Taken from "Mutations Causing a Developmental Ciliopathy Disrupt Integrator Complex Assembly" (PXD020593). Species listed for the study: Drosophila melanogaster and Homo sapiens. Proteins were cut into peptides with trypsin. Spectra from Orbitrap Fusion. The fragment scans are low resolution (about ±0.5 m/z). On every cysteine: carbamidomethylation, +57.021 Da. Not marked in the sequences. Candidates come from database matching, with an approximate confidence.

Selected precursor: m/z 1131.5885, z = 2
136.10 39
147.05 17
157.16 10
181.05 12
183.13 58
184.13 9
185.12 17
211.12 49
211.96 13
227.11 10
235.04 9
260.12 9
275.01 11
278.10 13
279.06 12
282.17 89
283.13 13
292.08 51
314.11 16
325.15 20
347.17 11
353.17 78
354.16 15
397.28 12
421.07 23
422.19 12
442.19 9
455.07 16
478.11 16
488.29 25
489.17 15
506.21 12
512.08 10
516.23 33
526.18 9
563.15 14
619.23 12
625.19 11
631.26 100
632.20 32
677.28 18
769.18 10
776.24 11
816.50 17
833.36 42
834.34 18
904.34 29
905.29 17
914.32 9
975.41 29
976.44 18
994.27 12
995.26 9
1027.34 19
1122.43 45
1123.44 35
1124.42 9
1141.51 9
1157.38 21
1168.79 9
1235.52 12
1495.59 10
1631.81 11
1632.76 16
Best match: PIAAYDPEGLIFAAGVNSESIK - 99%
Modified residues: none
Calculated mass: 2261.1580 Da
Mass error: +2.0 ppm
Cleavages seen: 16 of 21
Species: Drosophila melanogaster
Measured neutral mass: 2261.162 Da
Ion assignments:
mz,ion
136.10,immonium Y
147.05,y1
183.13,a2
211.12,b2
260.12,y2
282.17,b3
325.15,a4
347.17,y3
353.17,b4
354.16,b4 iso1
488.29,a5
516.23,b5
563.15,y5
631.26,b6
632.20,b6 iso1
677.28,y6
776.24,y7
816.50,y16^2
833.36,y8
834.34,y8 iso1
904.34,y9
905.29,y9 iso1
914.32,b9
975.41,y10
976.44,y10 iso1
1027.34,b10
1235.52,y12
1631.81,y16